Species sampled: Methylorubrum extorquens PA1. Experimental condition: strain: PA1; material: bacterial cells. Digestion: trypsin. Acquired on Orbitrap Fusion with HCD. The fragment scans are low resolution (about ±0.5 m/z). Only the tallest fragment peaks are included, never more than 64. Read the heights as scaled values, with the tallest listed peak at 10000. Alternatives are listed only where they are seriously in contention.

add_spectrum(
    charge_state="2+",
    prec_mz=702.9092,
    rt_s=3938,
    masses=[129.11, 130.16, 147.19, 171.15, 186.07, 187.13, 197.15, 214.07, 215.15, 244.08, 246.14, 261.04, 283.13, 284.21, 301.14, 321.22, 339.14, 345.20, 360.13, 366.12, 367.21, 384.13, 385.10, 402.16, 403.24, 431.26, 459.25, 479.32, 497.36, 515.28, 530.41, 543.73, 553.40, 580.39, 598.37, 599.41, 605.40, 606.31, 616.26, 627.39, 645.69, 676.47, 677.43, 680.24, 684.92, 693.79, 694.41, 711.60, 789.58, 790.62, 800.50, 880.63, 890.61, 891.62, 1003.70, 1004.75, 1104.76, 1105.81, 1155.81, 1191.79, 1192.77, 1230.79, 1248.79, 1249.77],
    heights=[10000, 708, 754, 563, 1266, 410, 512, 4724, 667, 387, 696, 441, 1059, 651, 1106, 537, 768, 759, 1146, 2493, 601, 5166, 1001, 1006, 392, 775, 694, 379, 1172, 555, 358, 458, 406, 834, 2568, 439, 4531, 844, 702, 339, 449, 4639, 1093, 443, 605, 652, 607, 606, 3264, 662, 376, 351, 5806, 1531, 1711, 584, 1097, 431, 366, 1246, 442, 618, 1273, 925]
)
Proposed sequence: (+57.02)-VGSTLTIAPYVVK, 75%
Ions assigned:
129.11: a1+
147.19: y1+
186.07: a2+
197.15: b2-NH3+
214.07: b2+
246.14: y2+
283.13: b3-H2O+
301.14: b3+
345.20: y3+
384.13: b4-H2O+
385.10: b4-H2O+ 13C
402.16: b4+
497.36: b5-H2O+
515.28: b5+
598.37: b6-H2O+
605.40: y5+
606.31: y5+ 13C
676.47: y6+
677.43: y6+ 13C
711.60: b7-H2O+
789.58: y7+
790.62: y7+ 13C
800.50: b8+
890.61: y8+
891.62: y8+ 13C
1003.70: y9+
1004.75: y9+ 13C
1104.76: y10+
1105.81: y10+ 13C
1191.79: y11+
1192.77: y11+ 13C
1248.79: y12+
1249.77: y12+ 13C